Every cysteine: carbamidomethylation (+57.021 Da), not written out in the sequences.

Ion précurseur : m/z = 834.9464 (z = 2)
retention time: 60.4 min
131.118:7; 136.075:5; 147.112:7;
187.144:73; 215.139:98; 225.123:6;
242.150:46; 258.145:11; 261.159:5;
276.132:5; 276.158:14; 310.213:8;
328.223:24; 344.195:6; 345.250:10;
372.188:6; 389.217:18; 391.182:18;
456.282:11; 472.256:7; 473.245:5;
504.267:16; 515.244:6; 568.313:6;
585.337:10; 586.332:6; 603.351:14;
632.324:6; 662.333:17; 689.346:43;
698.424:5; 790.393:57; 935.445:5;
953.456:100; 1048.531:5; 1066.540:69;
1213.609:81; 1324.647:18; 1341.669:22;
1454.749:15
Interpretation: TLLQFLYTGQLDEK
Reliability: 0.99
PTMs: none | Elemental formula: C77H121N17O24 | Calculated monoisotopic mass: 1667.8770 Da | Protein: Rho-related BTB domain-containing protein 1 (RHOBTB1, O94844) | Order not shown by the fragments: T1-L2
What each peak is:
131.118:7 <unknown>; 136.075:5 <imm. Y>; 147.112:7 <y1>;
187.144:73 <a2>; 215.139:98 <b2>; 225.123:6 <unknown>;
242.150:46 <int LQ>; 258.145:11 <y2-H2O>; 261.159:5 <int FL>;
276.132:5 <int QF>; 276.158:14 <y2>; 310.213:8 <b3-H2O>;
328.223:24 <b3>; 344.195:6 <unknown>; 345.250:10 <unknown>;
372.188:6 <unknown>; 389.217:18 <int LQF>; 391.182:18 <y3>;
456.282:11 <b4>; 472.256:7 <unknown>; 473.245:5 <unknown>;
504.267:16 <y4>; 515.244:6 <unknown>; 568.313:6 <unknown>;
585.337:10 <b5-H2O>; 586.332:6 <unknown>; 603.351:14 <b5>;
632.324:6 <y5>; 662.333:17 <y11-H2O²⁺>; 689.346:43 <y6>;
698.424:5 <b6-H2O>; 790.393:57 <y7>; 935.445:5 <y8-H2O>;
953.456:100 <y8>; 1048.531:5 <y9-H2O>; 1066.540:69 <y9>;
1213.609:81 <y10>; 1324.647:18 <y11-NH3>; 1341.669:22 <y11>;
1454.749:15 <y12>

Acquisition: The sample was obtained from Homo sapiens. The sample was digested using trypsin. Fragmentation was done with HCD.